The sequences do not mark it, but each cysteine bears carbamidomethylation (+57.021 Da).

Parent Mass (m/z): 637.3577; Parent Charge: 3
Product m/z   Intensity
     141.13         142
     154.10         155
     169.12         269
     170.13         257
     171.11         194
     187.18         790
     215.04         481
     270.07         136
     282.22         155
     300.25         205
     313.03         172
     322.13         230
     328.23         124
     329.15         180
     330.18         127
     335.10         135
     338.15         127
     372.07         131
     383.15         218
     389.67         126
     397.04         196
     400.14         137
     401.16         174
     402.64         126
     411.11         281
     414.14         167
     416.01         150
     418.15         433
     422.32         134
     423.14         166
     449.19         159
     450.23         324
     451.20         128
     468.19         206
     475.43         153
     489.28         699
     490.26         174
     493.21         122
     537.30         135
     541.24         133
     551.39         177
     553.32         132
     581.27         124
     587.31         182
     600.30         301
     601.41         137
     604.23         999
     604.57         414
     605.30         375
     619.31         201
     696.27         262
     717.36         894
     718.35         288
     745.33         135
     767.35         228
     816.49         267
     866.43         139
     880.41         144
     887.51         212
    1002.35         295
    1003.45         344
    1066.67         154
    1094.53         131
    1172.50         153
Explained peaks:
y(4)+: 418.15
y(5)+ +A: 489.28
y(6)+ +D: 604.23
y(7)+ +I: 717.36
y(8)+ +V: 816.49
y(9)+ +A: 887.51
y(10)+ +D: 1002.35
y(12)+ +GI: 1172.50
b(2)+ +TL: 215.04
b(3)+ +I: 328.23
b(11)+: 1094.53
y(3)-H2O+: 329.15
y(4)-NH3+: 401.16
a(2)+: 187.18
a(3)+: 300.25
y(12)++ or y(6)-NH3+: 587.31
y(5)+ iso1: 490.26
y(7)+ iso1: 718.35
Top hit: TLIPALEGIDAVIDAATAR
Confidence: very strong
Competing matches: none
Theoretical neutral mass: 1909.0520 Da; Precursor mass error: -0.4 ppm; Matched intensity: 44%; Bonds covered: 10 of 18; From protein: NmrA-like (Tery_3162, Q10ZN4); Protein's organism: Trichodesmium erythraeum; Precursor neutral mass: 1909.051 Da; Stretches of unproven order: T1-L2, P4-E7, G8-I9, A16-R19

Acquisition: This sample is of Trichodesmium erythraeum IMS101 origin. Conditions of this sample: strain: IMS101. The protease used was trypsin. MS instrument: Orbitrap Fusion. MS2 resolution: low (0.5 m/z tolerance).